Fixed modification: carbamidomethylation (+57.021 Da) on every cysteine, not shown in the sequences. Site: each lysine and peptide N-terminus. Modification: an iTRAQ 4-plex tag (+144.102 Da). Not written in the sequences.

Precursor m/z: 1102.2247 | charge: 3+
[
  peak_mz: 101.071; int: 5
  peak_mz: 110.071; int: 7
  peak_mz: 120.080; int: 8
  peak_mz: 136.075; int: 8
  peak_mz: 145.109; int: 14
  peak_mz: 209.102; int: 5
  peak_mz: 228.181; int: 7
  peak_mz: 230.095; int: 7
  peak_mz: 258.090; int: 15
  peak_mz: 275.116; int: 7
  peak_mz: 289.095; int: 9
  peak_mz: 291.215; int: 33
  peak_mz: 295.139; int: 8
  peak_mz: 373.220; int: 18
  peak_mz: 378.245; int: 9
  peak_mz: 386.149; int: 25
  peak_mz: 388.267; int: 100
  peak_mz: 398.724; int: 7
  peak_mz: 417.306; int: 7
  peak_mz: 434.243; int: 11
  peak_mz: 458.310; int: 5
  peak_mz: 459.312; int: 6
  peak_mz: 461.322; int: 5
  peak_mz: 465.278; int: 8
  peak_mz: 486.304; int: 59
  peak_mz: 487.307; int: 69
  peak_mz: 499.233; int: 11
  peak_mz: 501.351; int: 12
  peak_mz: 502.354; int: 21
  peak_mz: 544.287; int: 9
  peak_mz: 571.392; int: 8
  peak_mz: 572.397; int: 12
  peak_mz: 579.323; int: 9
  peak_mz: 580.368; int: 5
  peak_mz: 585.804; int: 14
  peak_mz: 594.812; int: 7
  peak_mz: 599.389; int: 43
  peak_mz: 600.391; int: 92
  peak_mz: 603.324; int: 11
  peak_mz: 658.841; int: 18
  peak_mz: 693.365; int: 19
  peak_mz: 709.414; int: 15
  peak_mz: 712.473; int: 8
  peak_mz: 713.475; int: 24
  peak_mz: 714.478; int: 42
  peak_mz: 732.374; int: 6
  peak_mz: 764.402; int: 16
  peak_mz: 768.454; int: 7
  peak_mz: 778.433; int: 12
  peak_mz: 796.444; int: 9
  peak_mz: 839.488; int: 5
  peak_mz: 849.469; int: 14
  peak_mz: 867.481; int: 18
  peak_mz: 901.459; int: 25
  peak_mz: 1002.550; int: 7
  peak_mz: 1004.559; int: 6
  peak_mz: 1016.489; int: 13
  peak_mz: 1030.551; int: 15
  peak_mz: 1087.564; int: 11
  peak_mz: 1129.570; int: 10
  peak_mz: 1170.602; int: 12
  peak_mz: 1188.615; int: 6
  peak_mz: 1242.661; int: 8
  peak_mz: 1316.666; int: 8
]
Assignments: imm Q 101.071, imm H 110.071, imm F 120.080, imm Y 136.075, whole tag 145.109, y1 291.215, y2 378.245, int(PCQ) 386.149, b4^2+ 398.724, b1 417.306, b5^2+ 434.243, y3 465.278, int(PCQL) 499.233, b7^2+ 544.287, y4 579.323, b2 580.368, b8-H2O^2+ 585.804, b8^2+ 594.812, b9^2+ 658.841, y5 693.365, b3 709.414, b10^2+ 732.374, y6 764.402, a4 768.454, b4-H2O 778.433, b4 796.444, a5 839.488, b5-H2O 849.469, b5 867.481, y7 901.459, a6 1002.550, y8 1016.489, b6 1030.551, b7 1087.564, y9 1129.570, b8-H2O 1170.602, b8 1188.615, y10 1242.661, b9 1316.666
Peptide call: KYESAYGTQFTPCQLLLDHANNSSK
Reliability: 99%
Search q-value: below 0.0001 | Protein: Trifunctional enzyme subunit alpha, mitochondrial (Hadha, Q8BMS1) | Species: Mus musculus | Observed mass: 3303.652 Da

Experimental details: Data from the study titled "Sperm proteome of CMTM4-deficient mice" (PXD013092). The sample comes from Mus musculus. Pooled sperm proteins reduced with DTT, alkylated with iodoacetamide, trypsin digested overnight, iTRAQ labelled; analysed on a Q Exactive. Conditions of this sample: material: sperm; itraq mix: Cmtm4 knockout and wild type. Protease for the digest: trypsin. MS/MS acquired on Q Exactive.